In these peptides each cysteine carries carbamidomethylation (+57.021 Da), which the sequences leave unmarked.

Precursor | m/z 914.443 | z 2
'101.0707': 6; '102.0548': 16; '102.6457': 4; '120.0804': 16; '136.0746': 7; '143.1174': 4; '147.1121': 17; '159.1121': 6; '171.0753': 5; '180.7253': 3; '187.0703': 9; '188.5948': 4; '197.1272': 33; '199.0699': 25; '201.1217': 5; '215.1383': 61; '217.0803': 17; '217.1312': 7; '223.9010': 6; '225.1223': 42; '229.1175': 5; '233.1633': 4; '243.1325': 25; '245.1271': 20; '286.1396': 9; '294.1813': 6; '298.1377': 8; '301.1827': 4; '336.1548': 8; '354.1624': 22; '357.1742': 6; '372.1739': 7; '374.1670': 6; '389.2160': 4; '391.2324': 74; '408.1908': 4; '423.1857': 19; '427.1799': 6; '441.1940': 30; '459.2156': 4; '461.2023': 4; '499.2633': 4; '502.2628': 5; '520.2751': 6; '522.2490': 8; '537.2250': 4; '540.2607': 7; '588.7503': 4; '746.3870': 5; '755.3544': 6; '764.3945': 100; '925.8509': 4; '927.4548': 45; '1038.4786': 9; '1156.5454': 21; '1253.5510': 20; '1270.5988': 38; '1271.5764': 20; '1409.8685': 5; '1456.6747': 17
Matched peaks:
immonium Q 101.07
a1 102.05
immonium F 120.08
immonium Y 136.07
y1 147.11
internal-ES-H2O 199.07
a2 215.14
internal-ES 217.08
internal-PF-CO 217.13
b2-H2O 225.12
b2 243.13
internal-PF 245.13
y2 294.18
b3-H2O 354.16
b3 372.17
internal-PFE 374.17
y3 391.23
internal-YPF 408.19
b4-H2O 441.19
y4-H2O 502.26
y4 520.28
b5-H2O 540.26
y6-H2O 746.39
b7-H2O 755.35
y6 764.39
y7 927.45
y8-NH3 1038.48
y9 1156.55
y10 1270.60
Assignment: EIESVNTQYPFEPFK
ID confidence: high, 99%
Elemental formula: C85H122N18O27
Calculated mass: 1826.8727 Da
Bond coverage: 10 of 14
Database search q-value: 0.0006
Source protein: Aspartate--tRNA ligase, cytoplasmic 1 (aspS1, Q75JQ1)
Species: Dictyostelium discoideum
Measured neutral mass: 1826.871 Da
Order taken from the database: E1-I2, S4-V5, T7-Q8, P10-F11

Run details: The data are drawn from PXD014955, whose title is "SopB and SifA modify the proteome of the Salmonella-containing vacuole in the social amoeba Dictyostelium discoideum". The study's record names Dictyostelium discoideum and Salmonella enterica subsp. enterica serovar Typhimurium str. 14028S. Conditions of this sample: fraction: gel slice 4. Enzyme: trypsin. Setup: Q Exactive, HCD.